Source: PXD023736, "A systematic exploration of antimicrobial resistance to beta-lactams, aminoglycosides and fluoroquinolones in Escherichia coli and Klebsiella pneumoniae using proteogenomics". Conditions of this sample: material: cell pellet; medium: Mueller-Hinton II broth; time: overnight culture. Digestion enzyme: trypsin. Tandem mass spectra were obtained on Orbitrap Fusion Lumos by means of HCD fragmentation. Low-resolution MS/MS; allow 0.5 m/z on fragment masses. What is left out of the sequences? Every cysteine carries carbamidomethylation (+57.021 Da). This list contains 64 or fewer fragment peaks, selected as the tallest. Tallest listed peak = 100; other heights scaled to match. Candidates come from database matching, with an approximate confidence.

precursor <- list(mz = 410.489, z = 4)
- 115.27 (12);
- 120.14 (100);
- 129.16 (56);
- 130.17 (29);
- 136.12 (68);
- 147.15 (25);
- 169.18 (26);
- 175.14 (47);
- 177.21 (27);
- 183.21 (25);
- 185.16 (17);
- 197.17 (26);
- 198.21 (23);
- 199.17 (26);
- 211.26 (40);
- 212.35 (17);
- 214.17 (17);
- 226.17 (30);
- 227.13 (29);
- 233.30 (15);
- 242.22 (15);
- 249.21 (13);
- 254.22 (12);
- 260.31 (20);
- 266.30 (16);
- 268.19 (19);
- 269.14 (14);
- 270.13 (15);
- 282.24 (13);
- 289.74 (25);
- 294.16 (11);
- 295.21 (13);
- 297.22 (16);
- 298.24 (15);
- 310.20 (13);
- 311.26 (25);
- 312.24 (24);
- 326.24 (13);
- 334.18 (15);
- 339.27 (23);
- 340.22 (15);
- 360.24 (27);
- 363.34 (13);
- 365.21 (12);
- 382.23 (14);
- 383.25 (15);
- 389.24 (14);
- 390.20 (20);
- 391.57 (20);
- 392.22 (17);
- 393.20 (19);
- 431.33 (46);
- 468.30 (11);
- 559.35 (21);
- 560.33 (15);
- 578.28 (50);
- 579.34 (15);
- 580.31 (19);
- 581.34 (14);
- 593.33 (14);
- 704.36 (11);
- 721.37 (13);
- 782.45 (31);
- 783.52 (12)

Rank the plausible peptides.
IKLPEYLGFFAGKR 0.99

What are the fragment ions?
120.14 F immonium, 136.12 Y immonium, 578.28 y5, 175.14 y1, 431.33 y4, 782.45 y7, 360.24 y3, 214.17 a2, 579.34 y5 isotope, 242.22 b2, 783.52 y7 isotope

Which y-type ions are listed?
y1, y3, y4, y5 and y7.

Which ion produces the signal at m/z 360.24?
For m/z 360.24, the assignment is y3: the last 3 residues (GKR), charge 1+.